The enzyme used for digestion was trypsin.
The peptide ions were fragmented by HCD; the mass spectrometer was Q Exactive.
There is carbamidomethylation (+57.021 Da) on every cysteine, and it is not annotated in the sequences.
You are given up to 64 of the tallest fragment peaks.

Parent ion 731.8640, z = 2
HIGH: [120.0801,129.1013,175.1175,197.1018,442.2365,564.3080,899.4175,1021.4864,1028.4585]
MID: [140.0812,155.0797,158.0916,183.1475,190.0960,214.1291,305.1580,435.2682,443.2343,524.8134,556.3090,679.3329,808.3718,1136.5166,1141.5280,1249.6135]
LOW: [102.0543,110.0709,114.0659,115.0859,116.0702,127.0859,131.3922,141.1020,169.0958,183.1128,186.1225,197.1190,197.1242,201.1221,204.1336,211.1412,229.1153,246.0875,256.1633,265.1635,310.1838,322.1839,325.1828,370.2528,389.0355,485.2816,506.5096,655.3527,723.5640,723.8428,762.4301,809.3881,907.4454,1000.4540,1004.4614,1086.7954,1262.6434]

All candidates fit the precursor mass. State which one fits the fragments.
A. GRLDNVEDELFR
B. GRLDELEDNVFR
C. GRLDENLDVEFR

GRLDNVEDELFR (A). The b and y ion matches total 16 for A, 8 for B and 8 for C.

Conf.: 99%
Interpreted peaks:
y1: 175.1175
y4: 564.3080
b8: 899.4175
b4: 442.2365
b2-NH3: 197.1018
F immonium: 120.0801
b9: 1028.4585
y8: 1021.4864
y3: 435.2682
y6: 808.3718
y5: 679.3329
y9: 1136.5166
b2: 214.1291
y2-NH3: 305.1580
y1-NH3: 158.0916
y10: 1249.6135
b10: 1141.5280
y7: 907.4454
E immonium: 102.0543
LD internal: 229.1153
b6: 655.3527
y8-NH3: 1004.4614
y2: 322.1839
b3-NH3: 310.1838
LD-CO internal: 201.1221